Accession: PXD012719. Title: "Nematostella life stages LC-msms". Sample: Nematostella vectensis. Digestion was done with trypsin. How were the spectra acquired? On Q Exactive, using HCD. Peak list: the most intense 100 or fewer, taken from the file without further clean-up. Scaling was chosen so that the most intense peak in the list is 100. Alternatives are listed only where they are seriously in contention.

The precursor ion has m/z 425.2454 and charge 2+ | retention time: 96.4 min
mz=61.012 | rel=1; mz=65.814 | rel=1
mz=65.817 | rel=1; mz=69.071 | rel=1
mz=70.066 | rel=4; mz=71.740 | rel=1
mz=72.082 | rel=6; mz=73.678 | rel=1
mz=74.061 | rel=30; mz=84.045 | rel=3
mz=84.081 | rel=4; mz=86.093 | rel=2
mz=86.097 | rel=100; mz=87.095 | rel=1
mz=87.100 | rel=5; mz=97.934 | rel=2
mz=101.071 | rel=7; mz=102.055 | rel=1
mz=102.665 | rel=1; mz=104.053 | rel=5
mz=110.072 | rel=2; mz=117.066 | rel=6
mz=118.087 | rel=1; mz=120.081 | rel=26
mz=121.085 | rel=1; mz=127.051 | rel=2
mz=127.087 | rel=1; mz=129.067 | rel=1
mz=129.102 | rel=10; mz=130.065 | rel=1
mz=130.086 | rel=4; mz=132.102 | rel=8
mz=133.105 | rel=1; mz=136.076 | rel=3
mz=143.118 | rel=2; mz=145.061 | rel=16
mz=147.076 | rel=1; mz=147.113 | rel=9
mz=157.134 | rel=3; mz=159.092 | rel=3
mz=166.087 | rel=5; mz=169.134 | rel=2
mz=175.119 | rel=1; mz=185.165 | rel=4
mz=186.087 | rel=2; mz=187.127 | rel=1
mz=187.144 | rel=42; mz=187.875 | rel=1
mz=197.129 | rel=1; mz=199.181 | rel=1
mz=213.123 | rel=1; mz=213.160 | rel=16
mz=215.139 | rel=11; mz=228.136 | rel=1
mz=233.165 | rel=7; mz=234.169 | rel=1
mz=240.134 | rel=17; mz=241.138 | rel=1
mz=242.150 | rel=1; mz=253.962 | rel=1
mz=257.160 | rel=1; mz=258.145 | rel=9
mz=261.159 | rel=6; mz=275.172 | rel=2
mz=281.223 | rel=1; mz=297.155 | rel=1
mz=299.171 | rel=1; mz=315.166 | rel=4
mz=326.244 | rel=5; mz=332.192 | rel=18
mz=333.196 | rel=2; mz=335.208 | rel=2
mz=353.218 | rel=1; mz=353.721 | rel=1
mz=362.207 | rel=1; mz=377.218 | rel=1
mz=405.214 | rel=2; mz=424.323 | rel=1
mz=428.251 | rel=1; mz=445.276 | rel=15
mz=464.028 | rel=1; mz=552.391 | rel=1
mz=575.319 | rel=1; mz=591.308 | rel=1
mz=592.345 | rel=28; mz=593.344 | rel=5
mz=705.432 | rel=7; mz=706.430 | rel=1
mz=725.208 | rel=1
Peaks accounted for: imm. K-NH3 = 84.081 | imm. L/I = 86.097 | imm. L/I iso1 = 87.100 | int. GA-CO = 101.071 | a2 = 117.066 | imm. F = 120.081 | imm. F iso1 = 121.085 | b2-H2O = 127.051 | int. GA = 129.067 | y1-H2O = 129.102 | y1-NH3 = 130.086 | b2 = 145.061 | y1 = 147.113 | int. GAG = 186.087 | int. IF-CO = 233.165 | int. IF-CO iso1 = 234.169 | b3-H2O = 240.134 | b3-H2O iso1 = 241.138 | int. LGA = 242.150 | y3-H2O = 257.160 | b3 = 258.145 | int. IF = 261.159 | y3 = 275.172 | int. LGAG = 299.171 | y4-NH3 = 315.166 | y4 = 332.192 | y4 iso1 = 333.196 | y7++ = 353.218 | y7++ iso1 = 353.721 | a4 = 377.218 | b4 = 405.214 | y5-NH3 = 428.251 | y5 = 445.276 | b6 = 575.319 | y6 = 592.345 | y6 iso1 = 593.344 | y7 = 705.432 | y7 iso1 = 706.430
Likeliest peptide: SGIFLGAGK
Est. probability: 65%
Also possible: SIGFLGAGK (10%); something unlisted (25%)
Observed mass: 848.476 Da